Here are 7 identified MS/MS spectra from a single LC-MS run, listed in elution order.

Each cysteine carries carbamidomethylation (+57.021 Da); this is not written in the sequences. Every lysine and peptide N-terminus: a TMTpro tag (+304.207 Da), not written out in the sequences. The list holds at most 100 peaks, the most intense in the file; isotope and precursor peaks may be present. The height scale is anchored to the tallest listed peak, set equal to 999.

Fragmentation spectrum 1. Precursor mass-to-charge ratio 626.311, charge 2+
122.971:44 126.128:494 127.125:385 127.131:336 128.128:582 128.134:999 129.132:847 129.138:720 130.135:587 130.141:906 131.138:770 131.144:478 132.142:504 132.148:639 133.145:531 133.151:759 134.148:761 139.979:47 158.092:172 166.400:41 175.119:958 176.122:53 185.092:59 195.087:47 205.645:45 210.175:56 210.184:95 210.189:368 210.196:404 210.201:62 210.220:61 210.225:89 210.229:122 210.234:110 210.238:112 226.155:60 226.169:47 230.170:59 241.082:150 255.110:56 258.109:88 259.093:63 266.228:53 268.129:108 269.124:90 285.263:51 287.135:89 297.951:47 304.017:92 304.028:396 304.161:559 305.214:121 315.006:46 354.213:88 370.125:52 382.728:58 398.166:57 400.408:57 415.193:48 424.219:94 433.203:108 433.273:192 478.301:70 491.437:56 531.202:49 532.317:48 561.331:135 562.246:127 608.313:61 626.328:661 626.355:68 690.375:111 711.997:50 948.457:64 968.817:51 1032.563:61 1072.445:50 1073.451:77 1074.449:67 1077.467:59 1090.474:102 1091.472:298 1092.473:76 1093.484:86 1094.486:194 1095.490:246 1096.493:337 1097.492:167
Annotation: 126.128 tag reporter; 127.125 tag reporter; 127.131 tag reporter; 128.128 tag reporter; 128.134 tag reporter; 129.132 tag reporter; 129.138 tag reporter; 130.135 tag reporter; 130.141 tag reporter; 131.138 tag reporter; 131.144 tag reporter; 132.142 tag reporter; 132.148 tag reporter; 133.145 tag reporter; 133.151 tag reporter; 134.148 tag reporter; 158.092 y1-NH3; 175.119 y1; 176.122 y1 isotope; 287.135 y2-NH3; 304.161 y2; 305.214 intact tag; 415.193 y3-H2O; 433.203 y3; 433.273 b1; 561.331 b2; 562.246 y4; 690.375 b3; 948.457 b5
First choice: QQEEEER [99%]
Chemical formula: C44[13C]7H83N13[15N]2O21; Calculated monoisotopic mass: 1250.6063 Da; Matched intensity: 67%; Order not fixed by the main ion series: none

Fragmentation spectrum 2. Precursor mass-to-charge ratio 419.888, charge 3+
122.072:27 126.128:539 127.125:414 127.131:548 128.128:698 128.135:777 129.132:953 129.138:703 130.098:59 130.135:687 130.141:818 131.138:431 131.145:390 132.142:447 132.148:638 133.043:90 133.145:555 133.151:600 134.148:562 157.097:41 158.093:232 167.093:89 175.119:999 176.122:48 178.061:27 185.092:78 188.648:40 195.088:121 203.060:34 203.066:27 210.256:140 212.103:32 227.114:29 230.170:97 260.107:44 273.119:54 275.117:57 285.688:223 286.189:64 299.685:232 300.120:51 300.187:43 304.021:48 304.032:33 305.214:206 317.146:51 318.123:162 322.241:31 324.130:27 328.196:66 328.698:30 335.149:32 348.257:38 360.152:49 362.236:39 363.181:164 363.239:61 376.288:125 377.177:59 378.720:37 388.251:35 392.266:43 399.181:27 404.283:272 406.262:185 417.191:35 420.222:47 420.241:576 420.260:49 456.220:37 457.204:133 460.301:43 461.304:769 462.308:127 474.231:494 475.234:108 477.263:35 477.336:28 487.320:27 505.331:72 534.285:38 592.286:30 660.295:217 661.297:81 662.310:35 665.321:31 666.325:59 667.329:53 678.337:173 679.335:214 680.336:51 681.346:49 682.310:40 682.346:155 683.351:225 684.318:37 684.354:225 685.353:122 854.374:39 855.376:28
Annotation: 126.128 tag reporter; 127.125 tag reporter; 127.131 tag reporter; 128.128 tag reporter; 128.135 tag reporter; 129.132 tag reporter; 129.138 tag reporter; 130.135 tag reporter; 130.141 tag reporter; 131.138 tag reporter; 131.145 tag reporter; 132.142 tag reporter; 132.148 tag reporter; 133.145 tag reporter; 133.151 tag reporter; 134.148 tag reporter; 157.097 internal PS-CO; 158.093 y1-NH3; 167.093 internal GH-CO; 175.119 y1; 176.122 y1 isotope; 185.092 internal PS; 195.088 internal GH; 203.066 internal SD; 273.119 y2-NH3; 299.685 b3(2+); 300.120 internal PSD; 300.187 b3(2+) isotope; 305.214 intact tag; 324.130 internal HGE; 328.196 b4(2+); 328.698 b4(2+) isotope; 360.152 y3-NH3; 376.288 a1; 377.177 y3; 399.181 y7(2+); 404.283 b1; 456.220 y4-H2O; 457.204 y4-NH3; 461.304 b2; 462.308 b2 isotope; 474.231 y4; 475.234 y4 isotope; 660.295 y6; 661.297 y6 isotope; 854.374 y8; 855.376 y8 isotope
First choice: VGHGEPSDR [99%]
Chemical formula: C46[13C]7H85N15[15N]2O18; Calculated monoisotopic mass: 1256.6434 Da; Matched intensity: 77%; Order not fixed by the main ion series: S7-D8

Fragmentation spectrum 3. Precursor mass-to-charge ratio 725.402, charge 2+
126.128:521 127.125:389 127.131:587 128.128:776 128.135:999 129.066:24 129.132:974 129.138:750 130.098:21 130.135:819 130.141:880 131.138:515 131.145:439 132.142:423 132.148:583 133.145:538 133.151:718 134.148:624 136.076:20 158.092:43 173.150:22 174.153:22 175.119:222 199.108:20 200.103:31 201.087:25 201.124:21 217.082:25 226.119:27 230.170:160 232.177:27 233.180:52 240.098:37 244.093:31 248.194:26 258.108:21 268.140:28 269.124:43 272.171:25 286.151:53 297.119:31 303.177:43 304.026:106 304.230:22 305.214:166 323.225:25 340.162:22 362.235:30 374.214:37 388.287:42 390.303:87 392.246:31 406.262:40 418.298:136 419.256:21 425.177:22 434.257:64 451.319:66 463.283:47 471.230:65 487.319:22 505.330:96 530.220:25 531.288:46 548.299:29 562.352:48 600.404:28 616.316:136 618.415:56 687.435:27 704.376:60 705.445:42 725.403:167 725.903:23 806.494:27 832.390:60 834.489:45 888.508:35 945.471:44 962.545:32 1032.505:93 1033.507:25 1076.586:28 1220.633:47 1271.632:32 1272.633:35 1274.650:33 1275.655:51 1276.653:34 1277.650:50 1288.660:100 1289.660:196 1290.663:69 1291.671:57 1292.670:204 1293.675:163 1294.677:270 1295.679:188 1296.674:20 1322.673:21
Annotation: 126.128 tag reporter; 127.125 tag reporter; 127.131 tag reporter; 128.128 tag reporter; 128.135 tag reporter; 129.132 tag reporter; 129.138 tag reporter; 130.135 tag reporter; 130.141 tag reporter; 131.138 tag reporter; 131.145 tag reporter; 132.142 tag reporter; 132.148 tag reporter; 133.145 tag reporter; 133.151 tag reporter; 134.148 tag reporter; 158.092 y1-NH3; 175.119 y1; 286.151 y2-NH3; 303.177 y2; 305.214 intact tag; 374.214 y3; 390.303 a1; 418.298 b1; 471.230 y4-NH3; 487.319 b2-H2O; 505.330 b2; 600.404 b3-H2O; 616.316 y5; 618.415 b3; 687.435 b4-H2O; 705.445 b4; 725.403 p(2+); 725.903 p(2+) isotope; 806.494 a5; 832.390 y7; 834.489 b5; 945.471 y8; 962.545 b6; 1032.505 y9; 1033.507 y9 isotope; 1076.586 b7
First choice: LSISEQNAQR [99%]
Chemical formula: C54[13C]7H105N17[15N]2O21; Calculated monoisotopic mass: 1448.7908 Da; Matched intensity: 80%; Order not fixed by the main ion series: none

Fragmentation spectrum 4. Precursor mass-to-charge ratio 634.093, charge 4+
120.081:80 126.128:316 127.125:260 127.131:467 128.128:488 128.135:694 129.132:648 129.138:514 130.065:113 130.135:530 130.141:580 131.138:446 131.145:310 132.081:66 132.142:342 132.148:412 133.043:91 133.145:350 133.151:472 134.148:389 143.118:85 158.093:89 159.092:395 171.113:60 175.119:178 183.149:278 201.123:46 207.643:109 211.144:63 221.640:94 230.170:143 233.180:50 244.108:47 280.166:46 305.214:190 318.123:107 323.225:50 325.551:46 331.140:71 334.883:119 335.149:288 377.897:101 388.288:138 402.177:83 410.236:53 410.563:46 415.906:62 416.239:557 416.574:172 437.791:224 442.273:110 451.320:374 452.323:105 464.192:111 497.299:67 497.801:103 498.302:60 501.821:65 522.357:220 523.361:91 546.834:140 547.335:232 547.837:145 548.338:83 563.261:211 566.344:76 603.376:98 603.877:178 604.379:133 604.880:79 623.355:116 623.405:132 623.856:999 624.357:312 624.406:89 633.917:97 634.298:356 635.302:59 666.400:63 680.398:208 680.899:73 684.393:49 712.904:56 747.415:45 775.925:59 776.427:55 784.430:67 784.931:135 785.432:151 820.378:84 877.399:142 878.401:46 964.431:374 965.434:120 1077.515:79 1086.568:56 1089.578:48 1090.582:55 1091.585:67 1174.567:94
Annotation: 126.128 tag reporter; 127.125 tag reporter; 127.131 tag reporter; 128.128 tag reporter; 128.135 tag reporter; 129.132 tag reporter; 129.138 tag reporter; 130.135 tag reporter; 130.141 tag reporter; 131.138 tag reporter; 131.145 tag reporter; 132.142 tag reporter; 132.148 tag reporter; 133.043 Imm-C(cam); 133.145 tag reporter; 133.151 tag reporter; 134.148 tag reporter; 143.118 internal AV-CO; 158.093 y1-NH3; 159.092 Imm-W; 171.113 internal AV; 175.119 y1; 183.149 internal IP-CO; 201.123 internal IS; 211.144 internal IP; 221.640 b1(2+); 244.108 internal GW; 305.214 intact tag; 318.123 y2-NH3; 331.140 internal SGW; 334.883 b3(3+); 335.149 y2; 377.897 b4(3+); 402.177 y6-NH3(2+); 416.239 b5(3+); 416.574 b5(3+) isotope; 437.791 b2(2+); 442.273 b1; 464.192 y3; 501.821 b3(2+); 563.261 y4; 566.344 b4(2+); 623.856 b5(2+); 624.357 b5(2+) isotope; 680.398 b6(2+); 680.899 b6(2+) isotope; 820.378 y6; 877.399 y7; 878.401 y7 isotope; 964.431 y8; 965.434 y8 isotope; 1077.515 y9; 1091.585 b14-NH3(2+); 1174.567 y10
First choice: HKQEDIPISGWAVECR [99%]
Chemical formula: C99[13C]14H179N27[15N]4O32S; Calculated monoisotopic mass: 2532.3404 Da; Matched intensity: 74%; Order not fixed by the main ion series: W11-A12

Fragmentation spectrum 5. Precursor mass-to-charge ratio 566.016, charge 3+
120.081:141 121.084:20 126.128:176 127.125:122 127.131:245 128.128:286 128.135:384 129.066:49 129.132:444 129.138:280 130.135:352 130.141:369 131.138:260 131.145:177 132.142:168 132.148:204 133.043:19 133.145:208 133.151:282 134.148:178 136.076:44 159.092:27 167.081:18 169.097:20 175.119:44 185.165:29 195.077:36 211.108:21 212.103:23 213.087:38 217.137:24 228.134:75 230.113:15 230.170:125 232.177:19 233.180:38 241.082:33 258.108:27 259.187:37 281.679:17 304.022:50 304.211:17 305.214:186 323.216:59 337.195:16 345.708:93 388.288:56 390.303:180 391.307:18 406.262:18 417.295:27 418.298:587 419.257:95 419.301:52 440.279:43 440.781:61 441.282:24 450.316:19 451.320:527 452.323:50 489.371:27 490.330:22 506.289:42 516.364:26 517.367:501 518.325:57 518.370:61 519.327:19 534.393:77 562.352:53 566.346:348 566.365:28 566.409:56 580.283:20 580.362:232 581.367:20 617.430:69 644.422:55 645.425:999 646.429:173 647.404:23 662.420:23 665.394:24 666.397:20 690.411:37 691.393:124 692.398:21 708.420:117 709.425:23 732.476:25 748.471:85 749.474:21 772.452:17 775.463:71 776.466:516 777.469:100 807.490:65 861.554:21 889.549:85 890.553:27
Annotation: 126.128 tag reporter; 127.125 tag reporter; 127.131 tag reporter; 128.128 tag reporter; 128.135 tag reporter; 129.132 tag reporter; 129.138 tag reporter; 130.135 tag reporter; 130.141 tag reporter; 131.138 tag reporter; 131.145 tag reporter; 132.142 tag reporter; 132.148 tag reporter; 133.145 tag reporter; 133.151 tag reporter; 134.148 tag reporter; 228.134 internal VQ; 230.113 internal QE-CO; 258.108 internal QE; 281.679 y2-H2O(2+); 305.214 intact tag; 345.708 y3-H2O(2+); 390.303 a1; 391.307 a1 isotope; 418.298 b1; 419.301 b1 isotope; 451.320 y1; 452.323 y1 isotope; 489.371 a2; 517.367 b2; 518.370 b2 isotope; 562.352 y2-H2O; 580.362 y2; 581.367 y2 isotope; 617.430 a3; 645.425 b3; 646.429 b3 isotope; 690.411 y3-H2O; 691.393 y3-NH3; 692.398 y3-NH3 isotope; 708.420 y3; 709.425 y3 isotope; 748.471 a4; 749.474 a4 isotope; 776.466 b4; 777.469 b4 isotope; 807.490 y4; 861.554 a5; 889.549 b5; 890.553 b5 isotope
First choice: IVQMLVQEK [99%]
Chemical formula: C64[13C]14H136N14[15N]4O20S; Calculated monoisotopic mass: 1695.0250 Da; Matched intensity: 81%; Order not fixed by the main ion series: none

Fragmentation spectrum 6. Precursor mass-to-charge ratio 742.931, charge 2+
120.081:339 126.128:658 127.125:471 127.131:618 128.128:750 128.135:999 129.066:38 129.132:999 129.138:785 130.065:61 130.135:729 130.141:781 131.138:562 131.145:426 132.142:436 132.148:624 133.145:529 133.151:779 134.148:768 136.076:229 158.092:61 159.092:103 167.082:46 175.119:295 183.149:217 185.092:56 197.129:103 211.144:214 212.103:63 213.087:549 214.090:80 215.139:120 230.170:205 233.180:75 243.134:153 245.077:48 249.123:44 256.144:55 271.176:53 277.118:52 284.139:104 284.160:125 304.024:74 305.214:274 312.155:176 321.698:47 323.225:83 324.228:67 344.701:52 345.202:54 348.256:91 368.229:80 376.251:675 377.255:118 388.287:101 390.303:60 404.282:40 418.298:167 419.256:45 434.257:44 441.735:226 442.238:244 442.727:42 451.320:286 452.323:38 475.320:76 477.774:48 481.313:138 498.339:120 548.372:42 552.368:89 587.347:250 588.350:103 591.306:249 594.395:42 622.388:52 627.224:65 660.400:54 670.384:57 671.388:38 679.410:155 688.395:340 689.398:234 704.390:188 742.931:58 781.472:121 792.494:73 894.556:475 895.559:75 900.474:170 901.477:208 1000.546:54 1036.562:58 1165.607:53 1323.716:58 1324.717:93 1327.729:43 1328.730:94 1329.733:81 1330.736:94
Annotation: 126.128 tag reporter; 127.125 tag reporter; 127.131 tag reporter; 128.128 tag reporter; 128.135 tag reporter; 129.132 tag reporter; 129.138 tag reporter; 130.135 tag reporter; 130.141 tag reporter; 131.138 tag reporter; 131.145 tag reporter; 132.142 tag reporter; 132.148 tag reporter; 133.145 tag reporter; 133.151 tag reporter; 134.148 tag reporter; 158.092 y1-NH3; 159.092 Imm-W; 175.119 y1; 271.176 y2-NH3; 305.214 intact tag; 419.256 b1; 481.313 y4-NH3; 498.339 y4; 591.306 b3; 704.390 b4; 742.931 p(2+); 781.472 y6; 894.556 y7; 895.559 y7 isotope
First choice: NGDLPWPLLR [99%]
Chemical formula: C63[13C]7H110N16[15N]2O17; Calculated monoisotopic mass: 1483.8472 Da; Matched intensity: 61%; Order not fixed by the main ion series: G2-D3, P5-W6, P7-L9

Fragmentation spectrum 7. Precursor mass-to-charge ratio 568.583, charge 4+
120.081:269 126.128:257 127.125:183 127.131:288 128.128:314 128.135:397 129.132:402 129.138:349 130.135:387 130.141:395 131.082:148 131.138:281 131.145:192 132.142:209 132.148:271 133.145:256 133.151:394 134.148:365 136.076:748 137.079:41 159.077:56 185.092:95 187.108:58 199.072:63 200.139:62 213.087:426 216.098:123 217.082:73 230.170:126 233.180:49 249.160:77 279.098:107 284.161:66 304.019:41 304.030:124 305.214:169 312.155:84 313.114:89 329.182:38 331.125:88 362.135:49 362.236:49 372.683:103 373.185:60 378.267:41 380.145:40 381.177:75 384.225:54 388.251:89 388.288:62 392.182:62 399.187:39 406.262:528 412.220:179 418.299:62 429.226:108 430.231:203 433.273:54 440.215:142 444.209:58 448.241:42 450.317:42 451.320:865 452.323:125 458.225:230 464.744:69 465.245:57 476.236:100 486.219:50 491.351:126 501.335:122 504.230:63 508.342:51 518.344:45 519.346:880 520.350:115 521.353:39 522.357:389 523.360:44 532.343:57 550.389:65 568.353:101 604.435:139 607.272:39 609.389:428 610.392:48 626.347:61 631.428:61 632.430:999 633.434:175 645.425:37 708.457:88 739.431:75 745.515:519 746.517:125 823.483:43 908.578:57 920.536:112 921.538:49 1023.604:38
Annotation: 126.128 tag reporter; 127.125 tag reporter; 127.131 tag reporter; 128.128 tag reporter; 128.135 tag reporter; 129.132 tag reporter; 129.138 tag reporter; 130.135 tag reporter; 130.141 tag reporter; 131.082 internal SA-CO; 131.138 tag reporter; 131.145 tag reporter; 132.142 tag reporter; 132.148 tag reporter; 133.145 tag reporter; 133.151 tag reporter; 134.148 tag reporter; 136.076 Imm-Y; 137.079 Imm-Y isotope; 159.077 internal SA; 185.092 internal PD-CO; 187.108 internal VS; 199.072 internal DT-H2O; 213.087 internal PD; 216.098 internal TN; 217.082 internal DT; 279.098 internal YD; 305.214 intact tag; 312.155 internal PDV; 313.114 internal DTN-H2O; 329.182 internal TNL; 331.125 internal DTN; 362.135 internal YDT-H2O; 378.267 a1; 380.145 internal YDT; 392.182 internal LYD; 399.187 internal PDVS; 406.262 b1; 440.215 internal NLPD; 444.209 internal DTNL; 451.320 y1; 452.323 y1 isotope; 491.351 a2; 501.335 b2-H2O; 519.346 b2; 520.350 b2 isotope; 521.353 b2 2nd isotope; 522.357 y2; 523.360 y2 isotope; 604.435 a3; 609.389 y3; 610.392 y3 isotope; 632.430 b3; 633.434 b3 isotope; 708.457 y4; 745.515 b4; 746.517 b4 isotope; 823.483 y5; 908.578 b5; 920.536 y6; 921.538 y6 isotope; 1023.604 b6
First choice: TIILYDTNLPDVSAK [99%]
Chemical formula: C91[13C]14H173N19[15N]4O31; Calculated monoisotopic mass: 2270.3019 Da; Matched intensity: 81%; Order not fixed by the main ion series: T7-L9

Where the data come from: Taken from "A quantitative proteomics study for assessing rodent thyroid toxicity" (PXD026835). Sample origin: Rattus norvegicus. Conditions of this sample: strain: Wistar (RjHan:WI), male; material: liver; fraction: 2. Protease used: trypsin. Data were collected with HCD fragmentation on Q Exactive HF.